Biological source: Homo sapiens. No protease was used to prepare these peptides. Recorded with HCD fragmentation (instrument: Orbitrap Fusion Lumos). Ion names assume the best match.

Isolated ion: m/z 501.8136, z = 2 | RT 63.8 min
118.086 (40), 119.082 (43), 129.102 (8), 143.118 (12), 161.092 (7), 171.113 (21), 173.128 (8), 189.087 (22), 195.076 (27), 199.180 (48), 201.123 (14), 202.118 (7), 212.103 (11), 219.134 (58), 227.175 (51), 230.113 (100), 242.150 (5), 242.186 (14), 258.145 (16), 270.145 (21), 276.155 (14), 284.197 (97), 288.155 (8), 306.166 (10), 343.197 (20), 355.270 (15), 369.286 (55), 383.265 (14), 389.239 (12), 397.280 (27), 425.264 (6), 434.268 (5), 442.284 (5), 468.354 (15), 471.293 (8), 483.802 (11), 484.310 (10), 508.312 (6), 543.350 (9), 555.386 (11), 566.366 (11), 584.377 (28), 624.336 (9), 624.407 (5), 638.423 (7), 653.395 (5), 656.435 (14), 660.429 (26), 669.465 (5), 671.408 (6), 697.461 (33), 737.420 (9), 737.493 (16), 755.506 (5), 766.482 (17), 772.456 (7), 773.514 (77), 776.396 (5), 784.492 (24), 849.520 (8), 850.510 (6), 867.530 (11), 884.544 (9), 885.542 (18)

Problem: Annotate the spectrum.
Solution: 118.086 y_1 | 161.092 ST-CO internal | 189.087 ST internal | 199.180 IL-CO internal | 201.123 y_2-H2O | 202.118 a_2 | 212.103 b_2-H2O | 219.134 y_2 | 227.175 IL internal | 230.113 b_2 | 242.150 QL internal | 242.186 LK internal | 288.155 y_3-H2O | 306.166 y_3 | 343.197 b_3 | 355.270 LKI internal | 434.268 b_8-H2O^2+ | 442.284 y_8-H2O^2+ | 468.354 LKIL internal | 471.293 b_4 | 566.366 b_5-H2O | 584.377 b_5 | 660.429 y_6 | 669.465 a_6 | 697.461 b_6 | 755.506 y_7-H2O | 766.482 b_7-H2O | 773.514 y_7 | 784.492 b_7 | 867.530 b_8-H2O | 884.544 y_8-NH3 | 885.542 b_8

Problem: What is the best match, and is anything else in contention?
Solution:
- TQLKILSTV | 0.99

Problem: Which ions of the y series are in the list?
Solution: y1, y2, y3, y6 and y7.

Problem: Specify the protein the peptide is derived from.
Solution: Vinculin (VCL, P18206), residues 1061 to 1069.